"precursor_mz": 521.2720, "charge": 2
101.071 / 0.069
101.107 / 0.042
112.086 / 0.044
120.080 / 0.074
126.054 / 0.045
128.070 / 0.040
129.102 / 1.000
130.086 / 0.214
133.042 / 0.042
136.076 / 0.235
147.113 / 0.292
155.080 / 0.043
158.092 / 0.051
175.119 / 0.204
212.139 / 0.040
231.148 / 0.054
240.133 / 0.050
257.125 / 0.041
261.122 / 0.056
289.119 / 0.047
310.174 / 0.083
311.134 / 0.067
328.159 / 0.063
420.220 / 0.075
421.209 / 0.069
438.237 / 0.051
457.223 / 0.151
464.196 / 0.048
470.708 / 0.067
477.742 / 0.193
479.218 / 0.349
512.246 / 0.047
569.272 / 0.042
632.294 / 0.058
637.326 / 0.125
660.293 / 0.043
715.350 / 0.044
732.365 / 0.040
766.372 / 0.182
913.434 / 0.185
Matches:
* KFEAQQYK 0.99
Chemical formula: C48H72N12O14
Calculated mass: 1040.5291 Da
Explained intensity: 64%
Bonds covered: 6 of 7
Ion assignments: 147.113 y1 | 310.174 y2 | 438.237 y3 | 637.326 y5 | 766.372 y6 | 913.434 y7 | 457.223 y7²⁺ | 732.365 b6 | 129.102 y1-H2O | 130.086 y1-NH3 | 420.220 y3-H2O | 421.209 y3-NH3 | 715.350 b6-NH3 | 101.107 a1 | 328.159 int AQQ | 101.071 imm. Q | 120.080 imm. F | 136.076 imm. Y

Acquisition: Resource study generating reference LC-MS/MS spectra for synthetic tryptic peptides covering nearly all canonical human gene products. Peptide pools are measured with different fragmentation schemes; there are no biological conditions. Experimental condition: run type: standard. These are HCD spectra. These are synthetic peptides, not a digest.